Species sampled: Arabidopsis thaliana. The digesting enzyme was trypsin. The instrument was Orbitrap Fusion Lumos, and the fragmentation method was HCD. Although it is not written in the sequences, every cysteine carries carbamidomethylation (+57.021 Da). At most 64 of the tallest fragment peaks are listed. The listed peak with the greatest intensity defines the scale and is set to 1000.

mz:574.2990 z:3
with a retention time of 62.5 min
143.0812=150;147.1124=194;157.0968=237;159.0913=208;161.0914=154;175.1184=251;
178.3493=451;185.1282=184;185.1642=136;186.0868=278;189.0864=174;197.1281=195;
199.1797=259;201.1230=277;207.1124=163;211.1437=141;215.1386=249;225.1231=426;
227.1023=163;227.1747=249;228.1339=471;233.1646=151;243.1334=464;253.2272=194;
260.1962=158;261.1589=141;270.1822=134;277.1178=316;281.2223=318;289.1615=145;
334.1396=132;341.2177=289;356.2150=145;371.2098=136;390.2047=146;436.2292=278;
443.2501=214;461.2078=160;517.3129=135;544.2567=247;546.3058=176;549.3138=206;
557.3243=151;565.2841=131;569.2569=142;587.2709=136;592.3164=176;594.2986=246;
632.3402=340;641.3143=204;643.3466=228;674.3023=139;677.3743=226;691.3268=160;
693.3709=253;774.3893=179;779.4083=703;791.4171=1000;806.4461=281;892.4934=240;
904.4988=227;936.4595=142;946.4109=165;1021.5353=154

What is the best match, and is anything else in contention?
TSPETALEIFDAWIK
Certainty: very strong, 99%
Also possible: none in contention

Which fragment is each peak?
y6 at 779.4083, y5 at 632.3402, y7 at 892.4934, W immonium at 159.0913, y1 at 147.1124, b2 at 189.0864, y2 at 260.1962, a2 at 161.0914, y8 at 1021.5353, y6^2 at 390.2047, b6-H2O at 569.2569, b6 at 587.2709, y4 at 517.3129

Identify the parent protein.
DNA damage-repair/toleration protein DRT102 (DRT102, Q05212), residues 119 to 133.